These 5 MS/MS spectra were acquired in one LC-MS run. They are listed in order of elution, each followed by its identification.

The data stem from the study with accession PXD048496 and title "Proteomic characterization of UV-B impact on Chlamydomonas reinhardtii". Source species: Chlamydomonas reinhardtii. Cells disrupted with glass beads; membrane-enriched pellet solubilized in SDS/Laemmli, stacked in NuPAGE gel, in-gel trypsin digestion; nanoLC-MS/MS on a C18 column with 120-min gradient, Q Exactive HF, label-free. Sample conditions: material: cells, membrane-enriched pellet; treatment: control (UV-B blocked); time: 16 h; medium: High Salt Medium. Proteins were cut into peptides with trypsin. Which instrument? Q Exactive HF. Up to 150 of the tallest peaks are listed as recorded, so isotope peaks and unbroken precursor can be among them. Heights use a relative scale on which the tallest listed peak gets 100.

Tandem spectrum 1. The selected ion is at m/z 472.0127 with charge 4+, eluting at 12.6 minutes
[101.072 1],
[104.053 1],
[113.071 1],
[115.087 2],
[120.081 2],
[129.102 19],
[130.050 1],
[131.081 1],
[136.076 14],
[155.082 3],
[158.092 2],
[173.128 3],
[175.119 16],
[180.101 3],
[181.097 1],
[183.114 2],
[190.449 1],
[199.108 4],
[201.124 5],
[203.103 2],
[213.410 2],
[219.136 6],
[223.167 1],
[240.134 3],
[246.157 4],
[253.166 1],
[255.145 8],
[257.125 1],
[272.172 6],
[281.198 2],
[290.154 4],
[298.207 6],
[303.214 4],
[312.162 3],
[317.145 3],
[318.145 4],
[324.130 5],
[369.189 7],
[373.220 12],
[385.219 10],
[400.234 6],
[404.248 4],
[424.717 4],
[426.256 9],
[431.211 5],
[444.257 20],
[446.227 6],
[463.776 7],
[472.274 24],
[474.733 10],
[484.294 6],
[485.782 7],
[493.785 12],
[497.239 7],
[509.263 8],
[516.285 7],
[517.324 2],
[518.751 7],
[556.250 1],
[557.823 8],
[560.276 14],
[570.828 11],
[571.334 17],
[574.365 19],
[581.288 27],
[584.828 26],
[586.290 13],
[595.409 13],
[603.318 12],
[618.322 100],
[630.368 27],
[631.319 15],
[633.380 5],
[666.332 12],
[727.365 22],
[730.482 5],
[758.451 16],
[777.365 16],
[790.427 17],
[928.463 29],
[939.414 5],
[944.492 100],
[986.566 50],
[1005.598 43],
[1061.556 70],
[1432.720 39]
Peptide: ARKPVTPTPGYVSSATPR (confident, 99%)
Molecular formula: C83H137N25O25
Precursor error: -0.0 ppm
Backbone bonds with an ion: 7 of 17
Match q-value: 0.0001
From protein: Uncharacterized protein (CHLRE_01g004400v5, A8JG05)
Position in protein: 72-89
Order taken from the database: A1-T8, P9-Y11
Peak labels:
  175.119 y1
  272.172 y2
  373.220 y3
  444.257 y4
  618.322 y6
  426.256 b8²⁺
  584.828 b11²⁺
  158.092 y1-NH3
  255.145 y2-NH3
  318.145 internal PGY
  136.076 Y immonium

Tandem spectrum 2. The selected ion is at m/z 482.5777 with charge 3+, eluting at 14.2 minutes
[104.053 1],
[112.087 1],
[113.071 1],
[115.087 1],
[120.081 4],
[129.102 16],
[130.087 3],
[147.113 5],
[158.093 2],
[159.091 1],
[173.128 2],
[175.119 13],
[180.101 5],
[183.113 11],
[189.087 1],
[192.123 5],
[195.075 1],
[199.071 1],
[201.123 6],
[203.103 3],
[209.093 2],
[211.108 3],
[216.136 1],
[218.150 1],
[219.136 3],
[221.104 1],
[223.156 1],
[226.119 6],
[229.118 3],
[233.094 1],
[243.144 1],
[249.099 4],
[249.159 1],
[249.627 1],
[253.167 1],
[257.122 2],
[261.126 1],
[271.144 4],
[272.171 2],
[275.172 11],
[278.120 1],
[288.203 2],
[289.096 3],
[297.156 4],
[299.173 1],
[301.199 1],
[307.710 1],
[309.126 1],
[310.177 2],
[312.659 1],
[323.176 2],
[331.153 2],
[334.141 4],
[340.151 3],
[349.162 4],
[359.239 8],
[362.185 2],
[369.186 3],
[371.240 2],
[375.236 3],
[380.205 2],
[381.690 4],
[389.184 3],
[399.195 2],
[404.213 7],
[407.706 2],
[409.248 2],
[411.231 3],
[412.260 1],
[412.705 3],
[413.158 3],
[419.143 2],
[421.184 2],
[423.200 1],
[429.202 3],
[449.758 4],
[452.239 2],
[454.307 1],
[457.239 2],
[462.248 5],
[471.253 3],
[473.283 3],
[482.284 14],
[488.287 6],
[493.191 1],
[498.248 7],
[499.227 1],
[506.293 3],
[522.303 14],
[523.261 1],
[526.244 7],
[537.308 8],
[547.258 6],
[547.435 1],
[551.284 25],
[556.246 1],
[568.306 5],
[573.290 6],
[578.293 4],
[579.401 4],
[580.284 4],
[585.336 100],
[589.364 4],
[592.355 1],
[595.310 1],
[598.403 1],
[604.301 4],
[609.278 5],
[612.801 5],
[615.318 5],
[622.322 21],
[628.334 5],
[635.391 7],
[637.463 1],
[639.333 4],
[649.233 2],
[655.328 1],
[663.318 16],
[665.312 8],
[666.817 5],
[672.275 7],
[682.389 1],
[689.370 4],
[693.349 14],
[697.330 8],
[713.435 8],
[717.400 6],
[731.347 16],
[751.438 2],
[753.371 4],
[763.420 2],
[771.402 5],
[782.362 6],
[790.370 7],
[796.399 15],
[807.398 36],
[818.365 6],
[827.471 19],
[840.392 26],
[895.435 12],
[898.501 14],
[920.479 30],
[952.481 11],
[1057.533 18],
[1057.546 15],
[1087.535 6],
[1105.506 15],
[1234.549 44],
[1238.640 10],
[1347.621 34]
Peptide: IM[Oxidation]QHLNAAFEGAK (confident, 99%)
Molecular formula: C63H100N18O19S
Precursor error: -1.4 ppm
Backbone bonds with an ion: 12 of 12
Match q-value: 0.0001
From protein: 2-oxoglutarate dehydrogenase, mitochondrial (CHLRE_12g537200v5, A0A2K3D581)
Position in protein: 559-571
Order taken from the database: none
Peak labels:
  147.113 y1
  218.150 y2
  275.172 y3
  404.213 y4
  551.284 y5
  622.322 y6
  693.349 y7
  807.398 y8
  920.479 y9
  1057.546 y10
  666.817 y12²⁺
  261.126 b2
  389.184 b3
  526.244 b4
  639.333 b5
  753.371 b6
  412.705 b7²⁺
  895.435 b8
  129.102 y1-H2O
  130.087 y1-NH3
  201.123 y2-NH3
  604.301 y6-H2O
  790.370 y8-NH3
  452.239 y9-NH3²⁺
  462.248 b4-CH4SO
  689.370 b6-CH4SO
  498.248 a4
  257.122 internal NAA
  299.173 internal LNA
  334.141 internal FEG
  413.158 internal M[Oxidation]QH
  104.053 M immonium
  120.081 F immonium

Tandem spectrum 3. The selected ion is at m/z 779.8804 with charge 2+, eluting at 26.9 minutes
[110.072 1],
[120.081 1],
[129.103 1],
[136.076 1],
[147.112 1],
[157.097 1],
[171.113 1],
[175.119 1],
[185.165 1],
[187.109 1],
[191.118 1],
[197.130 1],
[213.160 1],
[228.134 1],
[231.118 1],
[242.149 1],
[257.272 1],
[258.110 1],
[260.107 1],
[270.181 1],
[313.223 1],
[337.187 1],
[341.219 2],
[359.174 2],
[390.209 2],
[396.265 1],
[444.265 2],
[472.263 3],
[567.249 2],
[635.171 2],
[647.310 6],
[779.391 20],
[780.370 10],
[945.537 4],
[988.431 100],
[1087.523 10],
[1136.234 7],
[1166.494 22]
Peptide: VLGAMVPEDAADSAGR (fairly confident, 90%)
Molecular formula: C64H107N19O24S
Precursor error: +0.3 ppm
Backbone bonds with an ion: 8 of 15
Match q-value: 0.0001
From protein: Uncharacterized protein (CHLRE_16g682800v5, A0A2K3CUY2)
Position in protein: 177-192
Order taken from the database: V1-L2, P7-D9, A10-D12, S13-G15
Peak labels:
  175.119 y1
  390.209 y4
  647.310 y7
  988.431 y10
  213.160 b2
  270.181 b3
  341.219 b4
  472.263 b5
  185.165 a2
  313.223 a4
  444.265 a5
  171.113 internal LG
  197.130 internal VP
  231.118 internal MV
  242.149 internal LGA
  258.110 internal DAA
  260.107 internal GAM
  359.174 internal GAMV

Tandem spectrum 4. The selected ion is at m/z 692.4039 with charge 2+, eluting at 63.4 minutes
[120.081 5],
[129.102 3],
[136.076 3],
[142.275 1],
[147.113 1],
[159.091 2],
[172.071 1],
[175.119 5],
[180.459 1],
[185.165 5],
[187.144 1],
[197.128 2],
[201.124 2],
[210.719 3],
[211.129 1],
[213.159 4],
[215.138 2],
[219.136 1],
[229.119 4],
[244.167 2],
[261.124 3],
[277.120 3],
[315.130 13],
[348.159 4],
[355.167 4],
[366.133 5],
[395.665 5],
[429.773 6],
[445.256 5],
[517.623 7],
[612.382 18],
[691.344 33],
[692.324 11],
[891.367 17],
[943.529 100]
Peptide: VLLDPYAPLVAGR (fairly confident, 90%)
Molecular formula: C65H106N16O17
Precursor error: +0.8 ppm
Backbone bonds with an ion: 4 of 12
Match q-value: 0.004
From protein: isoamylase (CHLRE_03g207713v5, A0A2K3DZS6)
Position in protein: 169-181
Order taken from the database: V1-L2, L3-D4, P5-A7, P8-G12
Peak labels:
  175.119 y1
  612.382 y6
  943.529 y9
  213.159 b2
  185.165 a2
  201.124 internal LD-CO
  229.119 internal LD
  261.124 internal PY
  136.076 Y immonium

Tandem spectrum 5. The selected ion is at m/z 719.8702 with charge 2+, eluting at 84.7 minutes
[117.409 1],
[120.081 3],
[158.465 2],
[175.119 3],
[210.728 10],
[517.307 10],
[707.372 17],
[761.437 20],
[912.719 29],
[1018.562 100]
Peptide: ASDFSGLLMLASAR (fairly confident, 90%)
Molecular formula: C62H103N17O20S
Precursor error: -1.9 ppm
Backbone bonds with an ion: 4 of 13
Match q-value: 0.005
From protein: Coatomer subunit beta' (CHLRE_02g118500v5, A8JGS8)
Position in protein: 693-706
Order taken from the database: A1-F4, S5-L7, L8-M9, L10-A13
Peak labels:
  175.119 y1
  517.307 y5
  761.437 y7
  1018.562 y10
  120.081 F immonium